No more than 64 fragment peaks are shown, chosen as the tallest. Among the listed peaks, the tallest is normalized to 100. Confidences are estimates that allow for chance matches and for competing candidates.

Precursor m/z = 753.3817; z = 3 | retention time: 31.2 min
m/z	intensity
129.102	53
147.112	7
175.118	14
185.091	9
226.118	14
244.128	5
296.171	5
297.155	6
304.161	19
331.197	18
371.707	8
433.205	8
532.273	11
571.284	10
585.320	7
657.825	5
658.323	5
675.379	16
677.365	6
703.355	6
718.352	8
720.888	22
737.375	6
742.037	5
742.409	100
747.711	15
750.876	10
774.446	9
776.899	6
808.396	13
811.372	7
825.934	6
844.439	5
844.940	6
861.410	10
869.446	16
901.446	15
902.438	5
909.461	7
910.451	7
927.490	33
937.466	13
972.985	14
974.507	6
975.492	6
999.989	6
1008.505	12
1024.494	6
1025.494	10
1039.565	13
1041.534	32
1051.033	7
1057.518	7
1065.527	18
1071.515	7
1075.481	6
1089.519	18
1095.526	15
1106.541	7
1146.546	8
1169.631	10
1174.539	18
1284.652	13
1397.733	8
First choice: KNAAGEFE[Methyl]LDKNGQPIVEER
Confidence in the match: probable
Modified residues: methylation on E8
Calculated monoisotopic mass: 2257.1339 Da
Bonds covered: 16 of 19
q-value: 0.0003
Measured neutral mass: 2257.123 Da
Residues the ladder does not order: G5-E6, G13-Q14, P15-I16
Fragment annotation:
175.118,y1+
226.118,b2-NH3+
244.128,internal DK
296.171,b3-H2O+
297.155,b3-NH3+
304.161,y2+
371.707,y6++
433.205,y3+
532.273,y4+
571.284,b6+
585.320,y10++
657.825,b12-NH3++
658.323,b12-NH3++ isotope
718.352,b7+
742.409,y6+
747.711,parent-NH3+++
844.439,y14++
844.940,y14++ isotope
861.410,b8+
927.490,y8+
937.466,y16++
972.985,y17++
999.989,y18-NH3++
1008.505,y18++
1024.494,y9-NH3+
1041.534,y9+
1065.527,y19++
1071.515,b10-H2O+
1089.519,b10+
1169.631,y10+
1284.652,y11+
1397.733,y12+

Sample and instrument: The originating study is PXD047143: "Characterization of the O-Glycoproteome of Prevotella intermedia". Taxonomy: Prevotella intermedia ATCC 25611 = DSM 20706. Recorded for this sample: strain: ATCC 25611. Proteins were proteolysed with trypsin. Spectrometer: Orbitrap Fusion Lumos.